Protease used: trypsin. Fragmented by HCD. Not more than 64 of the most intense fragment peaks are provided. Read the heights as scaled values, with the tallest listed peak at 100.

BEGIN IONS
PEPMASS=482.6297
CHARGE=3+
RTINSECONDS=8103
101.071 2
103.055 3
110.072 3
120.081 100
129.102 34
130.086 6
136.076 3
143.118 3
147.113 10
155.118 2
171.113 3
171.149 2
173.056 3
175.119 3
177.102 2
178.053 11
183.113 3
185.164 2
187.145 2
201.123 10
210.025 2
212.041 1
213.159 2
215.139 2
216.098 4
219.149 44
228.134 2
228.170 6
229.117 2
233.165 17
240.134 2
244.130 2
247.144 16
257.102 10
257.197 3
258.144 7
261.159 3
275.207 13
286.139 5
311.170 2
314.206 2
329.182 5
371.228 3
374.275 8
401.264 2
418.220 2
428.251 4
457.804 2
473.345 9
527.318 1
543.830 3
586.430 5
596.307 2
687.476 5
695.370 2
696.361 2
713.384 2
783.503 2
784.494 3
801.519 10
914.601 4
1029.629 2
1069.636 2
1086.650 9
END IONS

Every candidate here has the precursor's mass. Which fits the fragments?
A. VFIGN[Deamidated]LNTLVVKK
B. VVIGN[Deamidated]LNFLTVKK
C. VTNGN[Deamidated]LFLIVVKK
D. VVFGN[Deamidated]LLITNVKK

VFIGN[Deamidated]LNTLVVKK (A).

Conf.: 99%
Peak assignments: 120.081 = imm. F | 219.149 = a2 | 129.102 = y1-H2O | 233.165 = int. FI-CO | 247.144 = b2 | 275.207 = y2 | 801.519 = y7 | 201.123 = int. N[Deamidated]L-CO | 147.113 = y1 | 1086.650 = y10 | 473.345 = y4 | 374.275 = y3 | 228.170 = int. VK | 130.086 = y1-NH3 | 329.182 = int. LNT | 286.139 = int. IGN[Deamidated] | 586.430 = y5 | 687.476 = y6 | 428.251 = int. NTLV | 216.098 = int. NT | 914.601 = y8 | 261.159 = int. FI | 543.830 = y10 2+ | 143.118 = int. IG-CO | 171.113 = int. IG | 784.494 = y7-NH3 | 257.197 = y2-H2O | 173.056 = int. GN[Deamidated] | 215.139 = int. TL | 314.206 = int. TLV | 783.503 = y7-H2O | 185.164 = int. LV-CO | 213.159 = int. LV | 457.804 = y8 2+ | 311.170 = int. LNT-H2O | 1029.629 = y9 | 187.145 = int. TL-CO | 229.117 = int. N[Deamidated]L | 228.134 = int. LN | 401.264 = y7 2+